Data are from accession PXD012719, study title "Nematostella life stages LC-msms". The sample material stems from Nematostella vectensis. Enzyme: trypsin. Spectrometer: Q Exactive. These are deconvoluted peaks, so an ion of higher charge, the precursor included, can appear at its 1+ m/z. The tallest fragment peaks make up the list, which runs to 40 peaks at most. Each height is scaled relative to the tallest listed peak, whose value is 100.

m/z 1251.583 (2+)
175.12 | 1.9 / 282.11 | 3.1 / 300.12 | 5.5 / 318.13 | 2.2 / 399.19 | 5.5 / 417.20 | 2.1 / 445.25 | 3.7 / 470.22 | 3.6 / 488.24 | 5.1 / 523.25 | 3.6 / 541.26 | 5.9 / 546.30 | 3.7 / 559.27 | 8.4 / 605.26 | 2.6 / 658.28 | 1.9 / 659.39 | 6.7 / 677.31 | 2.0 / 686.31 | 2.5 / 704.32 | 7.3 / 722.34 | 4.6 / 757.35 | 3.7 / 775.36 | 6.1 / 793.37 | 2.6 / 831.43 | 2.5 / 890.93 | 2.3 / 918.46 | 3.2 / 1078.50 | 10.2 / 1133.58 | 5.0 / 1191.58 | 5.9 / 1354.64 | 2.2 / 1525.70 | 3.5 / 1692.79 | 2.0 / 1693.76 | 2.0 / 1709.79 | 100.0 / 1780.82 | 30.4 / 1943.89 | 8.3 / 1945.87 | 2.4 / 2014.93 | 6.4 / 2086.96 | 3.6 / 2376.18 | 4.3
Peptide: DTTVAAYAPSGNYIC(+57.02)SGDITGNVR
ID confidence: high
Monoisotopic mass: 2501.1493 Da; Backbone bonds with an ion: 16 of 23; Species: Nematostella vectensis
Fragment matches: y1 (175.12); b3-H2O (300.12); b3 (318.13); b4-H2O (399.19); b4 (417.20); y4 (445.25); b5-H2O (470.22); b5 (488.24); b6-H2O (541.26); y5 (546.30); b6 (559.27); y6 (659.39); b7-H2O (704.32); b7 (722.34); b8-H2O (775.36); b8 (793.37); y8 (831.43); y17²⁺ (890.93); y9 (918.46); y10 (1078.50); y11 (1191.58); y12 (1354.64); y14 (1525.70); y16-NH3 (1692.79); y16 (1709.79); y17 (1780.82); y18 (1943.89); y19 (2014.93)